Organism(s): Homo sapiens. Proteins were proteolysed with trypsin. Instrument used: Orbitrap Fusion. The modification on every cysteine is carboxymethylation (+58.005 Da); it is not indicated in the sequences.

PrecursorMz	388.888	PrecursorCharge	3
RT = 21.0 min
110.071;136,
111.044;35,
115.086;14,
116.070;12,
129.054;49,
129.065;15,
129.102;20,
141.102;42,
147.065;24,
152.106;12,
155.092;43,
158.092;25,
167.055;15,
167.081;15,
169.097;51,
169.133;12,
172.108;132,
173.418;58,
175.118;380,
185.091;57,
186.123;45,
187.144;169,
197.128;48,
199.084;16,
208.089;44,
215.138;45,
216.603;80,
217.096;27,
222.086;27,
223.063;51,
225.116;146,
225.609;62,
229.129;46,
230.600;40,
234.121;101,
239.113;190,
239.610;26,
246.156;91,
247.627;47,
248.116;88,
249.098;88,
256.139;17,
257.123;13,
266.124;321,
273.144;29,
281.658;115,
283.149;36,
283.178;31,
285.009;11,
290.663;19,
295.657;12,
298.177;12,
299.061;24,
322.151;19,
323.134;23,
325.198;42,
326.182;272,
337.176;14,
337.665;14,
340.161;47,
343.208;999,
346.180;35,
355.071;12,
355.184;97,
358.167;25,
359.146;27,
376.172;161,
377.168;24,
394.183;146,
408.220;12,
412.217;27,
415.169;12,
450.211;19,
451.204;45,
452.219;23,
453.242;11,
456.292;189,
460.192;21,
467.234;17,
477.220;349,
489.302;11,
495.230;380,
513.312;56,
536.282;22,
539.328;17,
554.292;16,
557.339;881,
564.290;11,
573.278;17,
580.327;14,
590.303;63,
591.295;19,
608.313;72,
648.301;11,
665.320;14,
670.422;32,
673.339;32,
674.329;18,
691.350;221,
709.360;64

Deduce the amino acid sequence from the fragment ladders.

With m/z 388.888 and charge 3+, the precursor has a neutral mass of 1163.642 Da.

Start at 19.018 (water plus a proton) and follow the y series from the C-terminus:
y1 175.118: +156.100 = R
y2 246.156: +71.038 = A
y3 343.208: +97.052 = P
y4 456.292: +113.084 = L/I
y5 557.339: +101.047 = T
y6 670.422: +113.083 = L/I
Step from the last y ion to MH+: 494.23 = unidentified residues

From a start of one proton (1.007), the b ions read from the N-terminal end:
b2 266.124: +265.117 = a gap that could be H + Q
b3 394.183: +128.059 = Q
b4 495.230: +101.047 = T
b5 608.313: +113.083 = L/I
b6 709.360: +101.047 = T

Result: [gap 265.117]QTLTLPAR, incomplete where a mass is shown. L stands for leucine or isoleucine, which have the same mass.

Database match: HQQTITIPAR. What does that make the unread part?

265.117: HQ, 265.117 by calculation
Whole peptide: calculated 1163.641 Da, measured 1163.642.

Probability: 0.99
Fragment assignments: y1 175.118, y2 246.156, y3 343.208, y3 2+ 172.108, y4 456.292, y5 557.339, y6 670.422, b2 266.124, b3 394.183, b4 495.230, b4 2+ 248.116, b5 608.313, b6 709.360, b6 2+ 355.184, y1-NH3 158.092, y2-NH3 229.129, y3-H2O 325.198, y3-NH3 326.182, y5-H2O 539.328, b2-NH3 249.098, b3-H2O 376.172, b4-H2O 477.220, b4-H2O 2+ 239.113, b5-H2O 590.303, b5-H2O 2+ 295.657, b6-H2O 691.350, b6-H2O 2+ 346.180, a4 467.234, int(PA-CO) 141.102, int(PA) 169.097, int(TI-CO) 187.144, int(TI-H2O) 197.128, int(TI) 215.138, int(QQ) 257.123, H immonium 110.071